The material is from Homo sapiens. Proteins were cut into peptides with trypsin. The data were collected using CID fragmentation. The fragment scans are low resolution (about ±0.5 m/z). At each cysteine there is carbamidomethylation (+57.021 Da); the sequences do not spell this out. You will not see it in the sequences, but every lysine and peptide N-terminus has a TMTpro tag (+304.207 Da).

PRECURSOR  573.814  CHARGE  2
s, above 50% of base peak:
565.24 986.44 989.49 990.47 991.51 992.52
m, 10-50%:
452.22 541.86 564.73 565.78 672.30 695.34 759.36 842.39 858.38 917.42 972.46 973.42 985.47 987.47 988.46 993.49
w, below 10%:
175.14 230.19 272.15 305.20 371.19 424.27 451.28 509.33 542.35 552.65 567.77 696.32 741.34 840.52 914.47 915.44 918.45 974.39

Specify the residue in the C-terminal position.
Arginine, symbol R.

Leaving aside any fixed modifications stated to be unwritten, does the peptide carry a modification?
Negative.

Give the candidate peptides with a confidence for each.
FGYSVNR - confident

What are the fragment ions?
| m/z | ion |
|---|---|
| 175.14 | y1 |
| 695.34 | y6 |
| 452.22 | b1 |
| 509.33 | b2 |
| 672.30 | b3 |
| 759.36 | b4 |
| 858.38 | b5 |
| 972.46 | b6 |
| 272.15 | y2-NH3 |
| 371.19 | y3-NH3 |
| 741.34 | b4-H2O |
| 840.52 | b5-H2O |
| 424.27 | a1 |
| 565.24 | parent-H2O++ |
| 696.32 | y6 M+1 |
| 973.42 | b6 M+1 |

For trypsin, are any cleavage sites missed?
Missed cleavages: none.

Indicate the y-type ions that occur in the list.
y1 and y6.

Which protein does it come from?
Nucleolar protein 16 (NOP16, Q9Y3C1), residues 13 to 19.